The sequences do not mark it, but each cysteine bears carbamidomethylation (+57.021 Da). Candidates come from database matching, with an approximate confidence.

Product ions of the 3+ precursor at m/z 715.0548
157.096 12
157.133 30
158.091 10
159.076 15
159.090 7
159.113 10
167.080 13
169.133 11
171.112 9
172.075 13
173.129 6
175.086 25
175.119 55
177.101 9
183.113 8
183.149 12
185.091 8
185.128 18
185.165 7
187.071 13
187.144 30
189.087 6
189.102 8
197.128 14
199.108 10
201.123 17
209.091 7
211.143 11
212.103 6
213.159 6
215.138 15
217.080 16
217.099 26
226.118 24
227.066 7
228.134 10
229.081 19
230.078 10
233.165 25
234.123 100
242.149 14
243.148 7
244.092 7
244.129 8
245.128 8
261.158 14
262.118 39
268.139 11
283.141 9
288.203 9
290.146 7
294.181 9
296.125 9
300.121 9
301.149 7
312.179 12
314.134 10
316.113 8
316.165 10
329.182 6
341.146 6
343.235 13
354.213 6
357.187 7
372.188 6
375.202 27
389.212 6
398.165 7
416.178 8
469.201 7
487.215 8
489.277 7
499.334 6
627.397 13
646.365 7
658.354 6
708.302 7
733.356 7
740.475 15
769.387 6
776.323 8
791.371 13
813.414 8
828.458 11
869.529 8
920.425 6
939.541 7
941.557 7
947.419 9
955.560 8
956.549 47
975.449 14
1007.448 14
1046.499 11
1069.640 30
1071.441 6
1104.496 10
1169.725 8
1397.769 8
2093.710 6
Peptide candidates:
- NFLAGDKDNVISQ(deam)IQRPVK | confident, 98%
Modified residues: deamidation on Q13
Calculated monoisotopic mass: 2142.1433 Da
Error: -0.3 ppm
Matched intensity: 28%
Bonds covered: 10 of 18
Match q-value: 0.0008
Peak assignments: 234.123 = a2 | 242.149 = int(LAG) | 244.092 = int(AGD) | 262.118 = b2 | 301.149 = int(GDK) | 343.235 = y3 | 357.187 = b3-H2O | 372.188 = int(AGDK) | 375.202 = b3 | 416.178 = int(GDKD) | 499.334 = y4 | 627.397 = y5 | 740.475 = y6 | 956.549 = y8 | 975.449 = b9 | 1069.640 = y9 | 1397.769 = y12

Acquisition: Digestion was done with trypsin. The fragmentation method was HCD.